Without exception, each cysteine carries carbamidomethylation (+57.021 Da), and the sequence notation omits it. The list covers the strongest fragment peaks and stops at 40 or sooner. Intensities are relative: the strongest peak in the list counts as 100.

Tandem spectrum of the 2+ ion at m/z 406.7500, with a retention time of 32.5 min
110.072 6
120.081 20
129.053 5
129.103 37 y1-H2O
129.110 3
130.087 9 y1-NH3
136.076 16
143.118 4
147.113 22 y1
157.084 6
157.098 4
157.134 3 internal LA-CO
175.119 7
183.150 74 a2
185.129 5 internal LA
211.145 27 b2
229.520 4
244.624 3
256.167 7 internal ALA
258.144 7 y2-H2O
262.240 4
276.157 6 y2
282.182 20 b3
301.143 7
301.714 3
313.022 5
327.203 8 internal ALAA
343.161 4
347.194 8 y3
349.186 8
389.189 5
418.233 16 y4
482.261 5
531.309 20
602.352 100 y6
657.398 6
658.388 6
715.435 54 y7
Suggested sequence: PLALAAEK
Confidence: 99%
Calculated mass: 811.4804 Da
Matched intensity: 73%
Bond coverage: 7 of 7
Source protein: Mitochondrial 10-formyltetrahydrofolate dehydrogenase (ALDH1L2, Q3SY69)
Location: 63-70
Stretches of unproven order: none

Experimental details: The sample was prepared from Homo sapiens. Which fragmentation method? HCD.